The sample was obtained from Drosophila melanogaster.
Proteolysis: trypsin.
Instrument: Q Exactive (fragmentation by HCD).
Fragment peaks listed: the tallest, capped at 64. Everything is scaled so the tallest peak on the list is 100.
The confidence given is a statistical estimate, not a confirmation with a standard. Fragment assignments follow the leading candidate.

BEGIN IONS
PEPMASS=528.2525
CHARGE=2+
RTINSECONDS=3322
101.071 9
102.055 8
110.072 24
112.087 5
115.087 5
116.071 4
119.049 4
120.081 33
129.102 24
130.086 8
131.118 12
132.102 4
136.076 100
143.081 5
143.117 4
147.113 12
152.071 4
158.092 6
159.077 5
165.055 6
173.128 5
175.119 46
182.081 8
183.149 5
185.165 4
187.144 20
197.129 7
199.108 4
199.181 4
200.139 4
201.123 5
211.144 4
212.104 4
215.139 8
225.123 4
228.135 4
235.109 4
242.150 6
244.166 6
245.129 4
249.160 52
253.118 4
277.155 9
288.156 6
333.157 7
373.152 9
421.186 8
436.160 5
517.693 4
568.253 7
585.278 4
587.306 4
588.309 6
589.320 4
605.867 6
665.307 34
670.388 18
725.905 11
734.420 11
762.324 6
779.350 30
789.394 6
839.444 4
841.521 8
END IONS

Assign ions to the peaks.
175.119 -> y1; 421.186 -> y3; 568.253 -> y4; 665.307 -> y5; 333.157 -> y5++; 779.350 -> y6; 277.155 -> b2; 158.092 -> y1-NH3; 762.324 -> y6-NH3; 249.160 -> a2; 200.139 -> int(IN-CO); 212.104 -> int(NP); 228.135 -> int(IN); 245.129 -> int(PF); 112.087 -> immonium R-NH3; 120.081 -> immonium F; 136.076 -> immonium Y

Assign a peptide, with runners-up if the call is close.
1) YINPFMDR - confident, 99%

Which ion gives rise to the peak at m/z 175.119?
It is y1 at m/z 175.119: the last residue (R), charge 1+.